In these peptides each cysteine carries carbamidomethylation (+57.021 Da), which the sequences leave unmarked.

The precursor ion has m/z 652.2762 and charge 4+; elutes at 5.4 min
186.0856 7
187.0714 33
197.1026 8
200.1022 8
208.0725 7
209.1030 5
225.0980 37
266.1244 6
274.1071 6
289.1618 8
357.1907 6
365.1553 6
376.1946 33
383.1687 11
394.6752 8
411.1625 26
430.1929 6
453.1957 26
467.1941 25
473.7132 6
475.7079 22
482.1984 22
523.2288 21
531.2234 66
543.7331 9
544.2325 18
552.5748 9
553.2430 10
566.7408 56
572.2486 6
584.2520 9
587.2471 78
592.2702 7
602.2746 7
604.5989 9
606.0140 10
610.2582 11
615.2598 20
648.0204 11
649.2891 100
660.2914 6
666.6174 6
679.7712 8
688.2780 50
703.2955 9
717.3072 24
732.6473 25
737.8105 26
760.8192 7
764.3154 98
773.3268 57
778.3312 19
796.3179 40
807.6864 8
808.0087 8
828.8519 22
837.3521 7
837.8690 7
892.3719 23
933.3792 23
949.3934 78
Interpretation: DASHAQGEHQAVSDSHGQDGSESGGR [very strong, 99%]
PTMs: none | Elemental formula: C100H152N38O45 | Theoretical neutral mass: 2605.0774 Da | Mass error: -0.6 ppm | Share of listed intensity explained: 82% | Source protein: ParBC domain-containing protein (padC, Q1D3H3) | Position in protein: 202-227 | Species: Myxococcus xanthus | Neutral mass: 2605.076 Da
Peak identities: y3 +GGR (289.16), y4 +S (376.19), y6 +SE (592.27), y7 +G (649.29), y8 +D (764.32), y9 +Q (892.37), y10 +G (949.39), y11++ +H (543.73), y12++ +S (587.25), y14++ +SD (688.28), y15++ +V (737.81), y16++ +A (773.33), y17++ +Q (837.35), y22+++ (732.65), y23+++ +H (778.33), b2 +DA (187.07), b3 +S (274.11), b4 +H (411.16), b5 +A (482.20), b6 +Q (610.26), b8 +GE (796.32), b9 +H (933.38), b9++ (467.19), b10++ +Q (531.22), b11++ +A (566.74), b14++ +VSD (717.31), b15++ +S (760.82), b16+++ +H (553.24), b17+++ +G (572.25), y14-NH3++ (679.77), y17-NH3++ (828.85), a4 (383.17), precursor-NH3++++ (648.02), internal-QG (186.09), internal-SH-CO (197.10), internal-AQ (200.10), internal-HA (209.10), internal-SH (225.10), internal-HQ (266.12)

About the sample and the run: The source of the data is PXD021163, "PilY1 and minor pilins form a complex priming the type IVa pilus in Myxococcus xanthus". Source organism: Myxococcus xanthus DK 1622. Experimental condition: strain: DK1622 derivative. Digested with trypsin. Note that the instrument was Q Exactive.